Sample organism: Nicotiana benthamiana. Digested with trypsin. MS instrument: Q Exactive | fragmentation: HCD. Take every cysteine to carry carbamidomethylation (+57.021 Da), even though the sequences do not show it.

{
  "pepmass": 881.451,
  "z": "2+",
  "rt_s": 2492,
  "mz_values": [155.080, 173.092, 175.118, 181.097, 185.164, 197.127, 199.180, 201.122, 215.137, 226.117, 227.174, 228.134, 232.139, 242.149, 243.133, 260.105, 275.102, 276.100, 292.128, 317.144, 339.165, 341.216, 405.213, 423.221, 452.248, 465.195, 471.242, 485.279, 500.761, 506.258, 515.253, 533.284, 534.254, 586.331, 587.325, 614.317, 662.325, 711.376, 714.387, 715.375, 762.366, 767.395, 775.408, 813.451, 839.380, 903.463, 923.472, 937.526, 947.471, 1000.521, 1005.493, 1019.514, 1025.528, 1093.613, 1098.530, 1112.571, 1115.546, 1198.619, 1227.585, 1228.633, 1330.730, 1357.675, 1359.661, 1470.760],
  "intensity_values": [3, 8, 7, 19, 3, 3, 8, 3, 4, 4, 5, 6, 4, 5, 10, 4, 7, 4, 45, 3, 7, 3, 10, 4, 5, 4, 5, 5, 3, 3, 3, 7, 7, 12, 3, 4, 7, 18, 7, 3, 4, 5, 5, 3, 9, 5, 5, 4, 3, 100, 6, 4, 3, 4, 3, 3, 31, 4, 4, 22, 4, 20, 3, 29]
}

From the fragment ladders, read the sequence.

In neutral form, the 2+ precursor at m/z 881.451 has a mass of 1760.887 Da.

y ions in order from the C-terminus, measured from water plus a proton (19.018):
y1 175.118: +156.100 = R
y2 232.139: +57.021 = G
y(n) 533.284: +301.145 = a gap that this step does not resolve
y(n) 662.325: +129.041 = E
y(n) 775.408: +113.083 = L/I
y(n) 903.463: +128.055 = Q
y(n) 1000.521: +97.058 = P
y(n) 1115.546: +115.025 = D
y(n) 1228.633: +113.087 = L/I
y(n) 1357.675: +129.042 = E
y(n) 1470.760: +113.085 = L/I
Last y ion to whole peptide (MH+): 291.13 = a mass that would fit Q + Y

b-ion series, N-terminus onward, starting at 1.007 (a proton):
b2 292.128: +291.121 = a mass that would fit Q + Y
b3 405.213: +113.085 = L/I
b4 534.254: +129.041 = E
b6 762.366: +228.112 = a mass that would fit D + L/I, or E + V, or M + P

What the steps support is <gap 291.121>LELDPQLE<gap 301.145>GR; they leave the rest open. L is written for L/I.

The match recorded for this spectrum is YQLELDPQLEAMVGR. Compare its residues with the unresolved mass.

Gap 291.121 -> YQ (291.122)
Gap 301.145 -> AMV (301.146)
Peptide mass: 1760.877 Da (calculated).

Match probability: 90%
Peak assignments: 175.118 y1, 232.139 y2, 533.284 y5, 662.325 y6, 775.408 y7, 903.463 y8, 1000.521 y9, 500.761 y9(2+), 1115.546 y10, 1228.633 y11, 1357.675 y12, 1470.760 y13, 292.128 b2, 405.213 b3, 534.254 b4, 762.366 b6, 1098.530 y10-NH3, 275.102 b2-NH3, 506.258 a4, 215.137 int. LE-CO, 226.117 int. PQ, 242.149 int. QL, 243.133 int. LE, 471.242 int. LELD